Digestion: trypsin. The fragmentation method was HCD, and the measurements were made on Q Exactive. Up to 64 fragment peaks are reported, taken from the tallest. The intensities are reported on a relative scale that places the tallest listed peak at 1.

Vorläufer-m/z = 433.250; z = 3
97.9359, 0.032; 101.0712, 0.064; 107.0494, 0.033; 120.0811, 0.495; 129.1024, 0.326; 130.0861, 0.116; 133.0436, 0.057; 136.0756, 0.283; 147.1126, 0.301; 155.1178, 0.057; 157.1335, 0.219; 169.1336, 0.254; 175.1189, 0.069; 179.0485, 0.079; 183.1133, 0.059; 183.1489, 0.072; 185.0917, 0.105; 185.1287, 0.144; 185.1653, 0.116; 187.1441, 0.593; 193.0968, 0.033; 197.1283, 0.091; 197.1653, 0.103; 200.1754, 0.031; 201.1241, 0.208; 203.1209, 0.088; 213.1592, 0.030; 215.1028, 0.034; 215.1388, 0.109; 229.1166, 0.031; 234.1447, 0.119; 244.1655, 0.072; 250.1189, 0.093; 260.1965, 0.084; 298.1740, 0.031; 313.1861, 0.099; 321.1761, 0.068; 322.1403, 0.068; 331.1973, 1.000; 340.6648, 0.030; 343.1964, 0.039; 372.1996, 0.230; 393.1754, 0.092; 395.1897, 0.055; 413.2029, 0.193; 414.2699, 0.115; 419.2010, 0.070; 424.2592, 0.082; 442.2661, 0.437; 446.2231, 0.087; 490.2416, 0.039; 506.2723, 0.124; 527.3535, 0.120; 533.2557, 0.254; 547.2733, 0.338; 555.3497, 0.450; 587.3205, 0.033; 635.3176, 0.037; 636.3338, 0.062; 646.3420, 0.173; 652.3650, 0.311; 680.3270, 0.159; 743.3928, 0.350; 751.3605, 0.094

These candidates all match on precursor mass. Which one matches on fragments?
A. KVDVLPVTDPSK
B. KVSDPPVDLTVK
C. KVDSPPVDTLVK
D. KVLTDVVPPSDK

KVDVLPVTDPSK, choice A.

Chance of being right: 99%
Fragment assignments: 331.20 [y3] | 555.35 [b5] | 442.27 [b4] | 743.39 [y7] | 547.27 [y5] | 129.10 [y1-H2O] | 147.11 [y1] | 372.20 [y7++] | 413.20 [internal PVTD] | 646.34 [y6] | 527.35 [a5] | 234.14 [y2] | 130.09 [y1-NH3] | 414.27 [a4] | 313.19 [y3-H2O] | 446.22 [y4] | 424.26 [b4-H2O] | 343.20 [b3] | 215.10 [y4-NH3++] | 298.17 [internal PVT] | 200.18 [a2]